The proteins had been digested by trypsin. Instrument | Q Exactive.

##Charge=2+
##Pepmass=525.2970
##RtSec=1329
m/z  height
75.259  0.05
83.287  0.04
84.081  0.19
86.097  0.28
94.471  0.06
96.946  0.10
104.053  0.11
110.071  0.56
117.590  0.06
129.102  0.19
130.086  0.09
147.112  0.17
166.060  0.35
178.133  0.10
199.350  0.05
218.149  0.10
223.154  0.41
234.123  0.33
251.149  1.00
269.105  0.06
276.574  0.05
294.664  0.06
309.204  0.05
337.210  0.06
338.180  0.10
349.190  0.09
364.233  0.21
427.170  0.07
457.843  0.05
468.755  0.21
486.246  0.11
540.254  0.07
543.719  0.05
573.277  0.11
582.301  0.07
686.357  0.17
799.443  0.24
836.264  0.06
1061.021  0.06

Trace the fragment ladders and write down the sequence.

With m/z 525.2970 and charge 2+, the precursor has a neutral mass of 1048.579 Da.

From a start of water plus a proton (19.018), the y ions read from the C-terminal end:
y1 147.112: +128.094 = K
y2 218.149: +71.037 = A
y3 349.190: +131.041 = M
y4 486.246: +137.056 = H
y5 573.277: +87.031 = S
y6 686.357: +113.080 = L/I
y7 799.443: +113.086 = L/I
Gap from the last y ion to MH+: 250.14 = a gap that fits H + L/I (order open)

Stepping through the b ions from the N-terminus, beginning from a proton (1.007):
b2 251.149: +250.142 = a gap that fits H + L/I (order open)
b3 364.233: +113.084 = L/I

Sequence with mass gaps: <gap 250.142>LLSHMAK. L is written for L/I.

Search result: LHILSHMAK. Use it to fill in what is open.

250.142 Da is LH, whose residues add up to 250.143.
Its calculated mass is 1048.585 Da, and the precursor gives 1048.579.

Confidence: 0.99
Fragment matches:
imm K-NH3 84.08
imm L/I 86.10
imm M 104.05
imm H 110.07
y1-H2O 129.10
y1-NH3 130.09
y1 147.11
y2 218.15
a2 223.15
b2 251.15
int HM 269.11
int LSH 338.18
y3 349.19
b3 364.23
int SHMA 427.17
y8++ 468.76
y4 486.25
y5 573.28
y6 686.36
y7 799.44